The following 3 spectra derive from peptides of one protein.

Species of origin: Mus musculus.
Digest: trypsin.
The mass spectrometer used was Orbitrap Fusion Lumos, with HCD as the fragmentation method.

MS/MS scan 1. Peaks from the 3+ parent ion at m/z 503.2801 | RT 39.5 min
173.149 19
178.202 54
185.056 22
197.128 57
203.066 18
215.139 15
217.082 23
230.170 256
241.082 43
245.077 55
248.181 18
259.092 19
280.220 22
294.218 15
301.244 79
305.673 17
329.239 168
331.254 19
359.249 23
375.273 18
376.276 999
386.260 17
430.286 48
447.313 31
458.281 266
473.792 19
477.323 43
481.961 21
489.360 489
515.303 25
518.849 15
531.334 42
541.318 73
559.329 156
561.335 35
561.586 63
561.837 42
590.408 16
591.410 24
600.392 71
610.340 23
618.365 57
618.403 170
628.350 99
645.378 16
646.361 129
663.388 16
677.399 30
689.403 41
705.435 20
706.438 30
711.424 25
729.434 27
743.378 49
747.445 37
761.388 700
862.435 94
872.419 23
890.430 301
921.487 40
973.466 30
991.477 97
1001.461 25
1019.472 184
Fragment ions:
376.276,y1
489.360,y2
618.403,y3
747.445,y4
329.239,b1
458.281,b2
559.329,b3
646.361,b4
761.388,b5
890.430,b6
1019.472,b7
359.249,y1-NH3
600.392,y3-H2O
729.434,y4-H2O
541.318,b3-H2O
628.350,b4-H2O
743.378,b5-H2O
872.419,b6-H2O
1001.461,b7-H2O
301.244,a1
430.286,a2
531.334,a3
618.365,a4
862.435,a6
991.477,a7
185.056,internal SD-H2O
203.066,internal SD
217.082,internal DE-CO
241.082,internal EE-H2O
245.077,internal DE
259.092,internal EE
230.170,tag ion
Top hit: [TMT6plex]-VETSDEEIK[TMT6plex] [very high, 99%]

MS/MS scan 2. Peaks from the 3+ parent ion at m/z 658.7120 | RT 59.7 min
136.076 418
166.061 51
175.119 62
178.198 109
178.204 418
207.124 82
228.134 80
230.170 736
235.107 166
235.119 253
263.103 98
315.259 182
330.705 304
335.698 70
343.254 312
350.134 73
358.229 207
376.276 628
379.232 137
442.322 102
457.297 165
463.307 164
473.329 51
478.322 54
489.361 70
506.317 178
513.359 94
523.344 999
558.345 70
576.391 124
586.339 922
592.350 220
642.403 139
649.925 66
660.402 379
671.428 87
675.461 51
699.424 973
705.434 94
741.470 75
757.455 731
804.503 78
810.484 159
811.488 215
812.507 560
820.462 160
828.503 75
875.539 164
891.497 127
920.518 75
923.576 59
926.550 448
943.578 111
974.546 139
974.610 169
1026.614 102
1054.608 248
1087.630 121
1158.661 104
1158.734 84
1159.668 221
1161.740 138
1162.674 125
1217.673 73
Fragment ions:
376.276,y1
523.344,y2
660.402,y3
330.705,y3^2+
757.455,y4
379.232,y4^2+
920.518,y5
358.229,b1
457.297,b2
586.339,b3
699.424,b4
812.507,b5
926.550,b6
1054.608,b7
1217.673,b8
506.317,y2-NH3
558.345,a3
671.428,a4
1026.614,a7
207.124,internal PH-CO
228.134,internal LN
235.119,internal PH
136.076,immonium Y
230.170,tag ion
Top hit: [TMT6plex]-QVEILNQYPHFK[TMT6plex] [very high, 99%]
Probably co-isolated: [TMT6plex]-LVAEVSLK[TMT6plex] [z=2] - b2 442.322, y2 489.361, b3 513.359, y3 576.391, b4 642.403, y4 675.461, b5 741.470, y5 804.503, b6 828.503, y6 875.539, y7 974.610

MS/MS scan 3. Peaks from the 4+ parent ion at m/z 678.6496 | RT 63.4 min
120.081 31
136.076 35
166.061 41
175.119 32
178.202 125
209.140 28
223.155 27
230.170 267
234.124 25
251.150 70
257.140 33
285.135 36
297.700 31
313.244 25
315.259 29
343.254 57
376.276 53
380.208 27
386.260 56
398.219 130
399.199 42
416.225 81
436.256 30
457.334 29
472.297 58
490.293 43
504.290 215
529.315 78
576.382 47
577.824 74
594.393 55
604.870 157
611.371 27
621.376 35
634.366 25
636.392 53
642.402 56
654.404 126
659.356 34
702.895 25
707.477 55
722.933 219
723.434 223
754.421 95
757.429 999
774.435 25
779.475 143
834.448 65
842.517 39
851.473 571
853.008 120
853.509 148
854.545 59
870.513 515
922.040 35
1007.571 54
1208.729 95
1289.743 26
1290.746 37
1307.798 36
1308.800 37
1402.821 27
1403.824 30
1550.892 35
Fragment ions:
175.119,y1
416.225,y4
754.421,y7
851.473,y8
1208.729,y9
604.870,y9^2+
1307.798,y10
654.404,y10^2+
722.933,y11^2+
779.475,y12^2+
853.008,y13^2+
343.254,b1
472.297,b2
529.315,b3
642.402,b4
757.429,b5
870.513,b6
1007.571,b7
504.290,b7^2+
577.824,b8^2+
634.366,b9^2+
702.895,b10^2+
398.219,y4-H2O
399.199,y4-NH3
834.448,y8-NH3
315.259,a1
842.517,a6
223.155,internal IH-CO
251.150,internal IH
257.140,internal HF-CO
285.135,internal HF
436.256,internal PPQL
457.334,internal VK[TMT6plex]
594.393,internal HVK[TMT6plex]
707.477,internal IHVK[TMT6plex]
120.081,immonium F
230.170,tag ion
723.434,y11^2+ iso1
853.509,y13^2+ iso1
1308.800,y10 iso1
Top hit: [TMT6plex]-IEGLDIHFIHVK[TMT6plex]PPQLPSGR [very high, 99%]

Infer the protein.
Epoxide hydrolase 1 (Ephx1, Q9D379).

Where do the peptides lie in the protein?
VETSDEEIK (53-61), QVEILNQYPHFK (106-117), IEGLDIHFIHVKPPQLPSGR (120-139).

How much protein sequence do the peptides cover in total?
Of the 455 residues in the protein, the peptides cover 41, or 9%.